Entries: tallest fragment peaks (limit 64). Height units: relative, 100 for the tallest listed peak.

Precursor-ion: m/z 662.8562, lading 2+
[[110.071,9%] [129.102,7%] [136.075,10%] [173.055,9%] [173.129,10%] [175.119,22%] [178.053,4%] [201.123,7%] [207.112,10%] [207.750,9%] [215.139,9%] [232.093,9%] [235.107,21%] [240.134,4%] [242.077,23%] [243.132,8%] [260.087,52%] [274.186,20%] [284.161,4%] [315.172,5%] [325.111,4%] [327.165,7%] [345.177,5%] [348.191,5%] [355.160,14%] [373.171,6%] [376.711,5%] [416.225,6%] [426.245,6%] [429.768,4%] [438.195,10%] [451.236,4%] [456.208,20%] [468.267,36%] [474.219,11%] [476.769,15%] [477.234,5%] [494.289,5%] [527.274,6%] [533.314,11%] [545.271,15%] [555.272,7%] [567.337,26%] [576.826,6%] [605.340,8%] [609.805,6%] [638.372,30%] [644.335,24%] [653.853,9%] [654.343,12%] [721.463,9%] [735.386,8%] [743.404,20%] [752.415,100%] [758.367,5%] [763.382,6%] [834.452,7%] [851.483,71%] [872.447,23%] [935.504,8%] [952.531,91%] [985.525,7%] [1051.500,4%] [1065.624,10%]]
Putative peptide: DGSLTVNAVH[Carbamidomethyl]VR
P(correct): 0.90
Modifications: carbamidomethylation on H10
Elemental formula: C55H93N19O19
Calculated monoisotopic mass: 1323.6895 Da
Error: +6.3 ppm
Matched intensity: 73%
Backbone bonds with an ion: 11 of 11
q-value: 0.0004
Protein match: Secreted protein (RAM_03835, A0A9R0NRF1)
Residues: 182-193
Peak identities:
m/z 752.42: y6
m/z 952.53: y8
m/z 851.48: y7
m/z 260.09: b3
m/z 468.27: y3
m/z 638.37: y5
m/z 567.34: y4
m/z 242.08: b3-H2O
m/z 175.12: y1
m/z 274.19: y2
m/z 456.21: b5-H2O
m/z 476.77: y8++
m/z 355.16: b4-H2O
m/z 654.34: prec-NH3++
m/z 474.22: b5
m/z 533.31: y9++
m/z 1065.62: y9
m/z 173.13: SL-CO internal
m/z 232.09: a3
m/z 110.07: immonium H
m/z 173.06: b2
m/z 215.14: LT internal
m/z 935.50: y8-NH3
m/z 735.39: y6-NH3
m/z 605.34: y11++
m/z 834.45: y7-NH3
m/z 555.27: b6-H2O
m/z 201.12: SL internal
m/z 426.25: y7++
m/z 576.83: y10++
m/z 373.17: b4
m/z 758.37: b8
m/z 376.71: y6++
m/z 345.18: a4
m/z 451.24: y3-NH3

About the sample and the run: The sample derives from Amycolatopsis mediterranei S699. The sample: material: cells. Proteolysis: trypsin. Data were collected on Q Exactive.